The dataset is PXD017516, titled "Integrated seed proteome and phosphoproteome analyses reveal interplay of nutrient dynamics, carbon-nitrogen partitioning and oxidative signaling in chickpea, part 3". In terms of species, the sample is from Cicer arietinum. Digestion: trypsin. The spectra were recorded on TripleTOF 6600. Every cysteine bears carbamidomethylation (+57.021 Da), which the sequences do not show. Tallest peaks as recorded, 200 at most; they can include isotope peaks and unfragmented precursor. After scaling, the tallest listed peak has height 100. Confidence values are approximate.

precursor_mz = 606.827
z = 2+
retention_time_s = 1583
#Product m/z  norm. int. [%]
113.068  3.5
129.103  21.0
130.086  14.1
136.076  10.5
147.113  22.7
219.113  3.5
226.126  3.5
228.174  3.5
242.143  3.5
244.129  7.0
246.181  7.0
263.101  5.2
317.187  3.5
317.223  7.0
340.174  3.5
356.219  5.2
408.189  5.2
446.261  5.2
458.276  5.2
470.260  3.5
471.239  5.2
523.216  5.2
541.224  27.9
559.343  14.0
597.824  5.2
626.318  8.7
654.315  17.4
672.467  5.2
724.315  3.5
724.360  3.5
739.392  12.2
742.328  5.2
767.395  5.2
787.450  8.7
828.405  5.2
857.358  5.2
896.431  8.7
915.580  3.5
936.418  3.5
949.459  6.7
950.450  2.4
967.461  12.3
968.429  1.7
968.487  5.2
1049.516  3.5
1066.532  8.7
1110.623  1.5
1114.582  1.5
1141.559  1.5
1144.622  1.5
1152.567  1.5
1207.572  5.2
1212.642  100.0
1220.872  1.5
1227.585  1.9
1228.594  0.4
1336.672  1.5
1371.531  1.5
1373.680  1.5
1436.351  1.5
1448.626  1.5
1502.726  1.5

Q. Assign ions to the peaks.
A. 129.10 y1-H2O, 130.09 y1-NH3, 147.11 y1, 244.13 int. DK, 246.18 y2, 317.22 y3, 356.22 int. IIE, 408.19 b4-H2O, 446.26 y4, 458.28 y8²⁺, 523.22 b5-H2O, 541.22 b5, 559.34 y5, 597.82 p-H2O²⁺, 654.32 b6, 767.40 b7, 787.45 y7, 896.43 b8, 949.46 b9-H2O, 950.45 b9-NH3, 967.46 b9, 1049.52 b10-NH3, 1066.53 b10, 1212.64 p

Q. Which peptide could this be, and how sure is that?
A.
  [Gln->pyro-Glu]-QADKDIIEAVK, 0.99

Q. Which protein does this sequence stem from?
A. isoleucine--tRNA ligase (LOC101506446, A0A1S2YJS6), residues 406 to 416.

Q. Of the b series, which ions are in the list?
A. b5, b6, b7, b8, b9 and b10.